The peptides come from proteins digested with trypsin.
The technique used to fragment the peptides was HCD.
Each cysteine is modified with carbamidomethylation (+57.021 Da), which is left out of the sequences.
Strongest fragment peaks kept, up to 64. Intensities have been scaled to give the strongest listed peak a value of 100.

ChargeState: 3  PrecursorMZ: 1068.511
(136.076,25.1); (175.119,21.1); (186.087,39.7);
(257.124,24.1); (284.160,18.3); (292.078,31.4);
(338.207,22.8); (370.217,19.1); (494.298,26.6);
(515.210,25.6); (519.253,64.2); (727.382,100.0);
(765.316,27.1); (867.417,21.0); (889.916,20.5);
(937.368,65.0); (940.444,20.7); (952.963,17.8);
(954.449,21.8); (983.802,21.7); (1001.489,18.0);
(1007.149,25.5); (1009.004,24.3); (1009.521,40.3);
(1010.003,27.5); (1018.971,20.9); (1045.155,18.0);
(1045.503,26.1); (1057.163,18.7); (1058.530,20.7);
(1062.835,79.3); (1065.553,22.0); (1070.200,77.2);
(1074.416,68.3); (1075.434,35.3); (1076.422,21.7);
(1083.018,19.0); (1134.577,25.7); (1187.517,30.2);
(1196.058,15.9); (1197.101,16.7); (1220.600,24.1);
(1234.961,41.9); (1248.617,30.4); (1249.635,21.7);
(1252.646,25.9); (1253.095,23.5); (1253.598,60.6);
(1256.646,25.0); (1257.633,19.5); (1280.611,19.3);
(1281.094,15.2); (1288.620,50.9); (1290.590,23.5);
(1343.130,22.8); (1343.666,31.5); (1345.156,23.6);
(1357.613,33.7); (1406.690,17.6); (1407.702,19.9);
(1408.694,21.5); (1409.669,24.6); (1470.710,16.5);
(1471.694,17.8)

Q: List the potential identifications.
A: ANAEELANNLKQEGHNLGLLHGDMDQSER [99%]

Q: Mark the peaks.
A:
| m/z | ion |
|---|---|
| 175.119 | y1 |
| 519.253 | y4 |
| 765.316 | y6 |
| 937.368 | y8 |
| 1074.416 | y9 |
| 1187.517 | y10 |
| 1357.613 | y12 |
| 1470.710 | y13 |
| 889.916 | y16(2+) |
| 954.449 | y17(2+) |
| 1196.058 | y21(2+) |
| 1253.095 | y22(2+) |
| 1288.620 | y23(2+) |
| 1345.156 | y24(2+) |
| 1409.669 | y25(2+) |
| 186.087 | b2 |
| 257.124 | b3 |
| 515.210 | b5 |
| 867.417 | b16(2+) |
| 1009.004 | b19(2+) |
| 1065.553 | b20(2+) |
| 1343.130 | b25(2+) |
| 1407.702 | b13-H2O |
| 1408.694 | b13-NH3 |
| 1062.835 | prec-NH3(3+) |
| 1253.598 | y22(2+) isotope |